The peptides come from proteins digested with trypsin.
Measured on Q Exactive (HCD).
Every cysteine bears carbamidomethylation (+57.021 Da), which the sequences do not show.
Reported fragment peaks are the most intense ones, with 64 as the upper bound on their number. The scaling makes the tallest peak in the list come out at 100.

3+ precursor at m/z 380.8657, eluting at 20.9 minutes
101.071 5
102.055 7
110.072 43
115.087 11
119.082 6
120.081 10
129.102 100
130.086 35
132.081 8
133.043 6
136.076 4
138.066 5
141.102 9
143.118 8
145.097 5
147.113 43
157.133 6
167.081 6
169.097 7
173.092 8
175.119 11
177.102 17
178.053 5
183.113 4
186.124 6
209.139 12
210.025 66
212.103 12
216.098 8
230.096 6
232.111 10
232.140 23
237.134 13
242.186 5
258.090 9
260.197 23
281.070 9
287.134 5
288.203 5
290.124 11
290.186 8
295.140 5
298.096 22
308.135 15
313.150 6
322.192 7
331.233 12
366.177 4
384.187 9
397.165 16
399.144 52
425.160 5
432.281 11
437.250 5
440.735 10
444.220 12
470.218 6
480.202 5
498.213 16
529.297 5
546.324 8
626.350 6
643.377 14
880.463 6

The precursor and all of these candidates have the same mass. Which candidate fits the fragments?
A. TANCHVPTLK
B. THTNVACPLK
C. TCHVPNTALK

Choice C (TCHVPNTALK). How many b and y ions does each candidate match? 4 for A, 2 for B and 9 for C.

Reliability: almost certain
Ions assigned: 147.113 = y1; 260.197 = y2; 331.233 = y3; 432.281 = y4; 546.324 = y5; 643.377 = y6; 322.192 = y6²⁺; 399.144 = b3; 498.213 = b4; 129.102 = y1-H2O; 130.086 = y1-NH3; 242.186 = y2-H2O; 529.297 = y5-NH3; 626.350 = y6-NH3; 480.202 = b4-H2O; 397.165 = b7-NH3²⁺; 470.218 = a4; 287.134 = internal NTA; 295.140 = internal PNT-H2O; 313.150 = internal PNT; 384.187 = internal PNTA; 110.072 = immonium H; 133.043 = immonium C(cam)